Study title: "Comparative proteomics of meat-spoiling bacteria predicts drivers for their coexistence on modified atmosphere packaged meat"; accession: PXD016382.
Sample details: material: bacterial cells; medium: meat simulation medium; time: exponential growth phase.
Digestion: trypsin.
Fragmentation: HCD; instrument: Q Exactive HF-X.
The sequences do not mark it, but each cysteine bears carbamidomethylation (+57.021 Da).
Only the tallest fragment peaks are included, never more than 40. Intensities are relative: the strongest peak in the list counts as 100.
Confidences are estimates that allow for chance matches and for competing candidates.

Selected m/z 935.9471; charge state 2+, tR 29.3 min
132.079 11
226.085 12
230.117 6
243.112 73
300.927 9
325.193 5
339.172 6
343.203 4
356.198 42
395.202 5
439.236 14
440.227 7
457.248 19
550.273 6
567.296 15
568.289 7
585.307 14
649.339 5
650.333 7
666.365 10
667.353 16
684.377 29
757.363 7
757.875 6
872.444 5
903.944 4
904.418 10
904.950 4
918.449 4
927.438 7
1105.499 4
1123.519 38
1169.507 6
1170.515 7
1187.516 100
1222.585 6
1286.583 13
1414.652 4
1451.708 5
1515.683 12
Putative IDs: {"NQLTQVPADNHEETM(ox)K": "highly likely"}
PTMs: oxidation on M15 | Elemental formula: C76H123N23O30S | Monoisotopic mass: 1869.8527 Da | Protein: LemA family protein (CKN69_08960, A0A2R7ZW57) | Protein positions: 75-90 | Species: Carnobacterium divergens | Observed mass: 1869.880 Da
Peak labels:
y3	395.202
y10	1187.516
y11	1286.583
y12	1414.652
y13	1515.683
b2	243.112
b3	356.198
b4	457.248
b5	585.307
b6	684.377
y10-CH4SO	1123.519
y10-H2O	1169.507
y11-CH4SO	1222.585
b2-NH3	226.085
b3-NH3	339.172
b4-H2O	439.236
b5-H2O	567.296
b6-H2O	666.365
b6-NH3	667.353
prec-CH4SO²⁺	903.944
prec-NH3²⁺	927.438
int. TQ	230.117
int. QVP	325.193
int. QLT	343.203
y10-H2O 13C	1170.515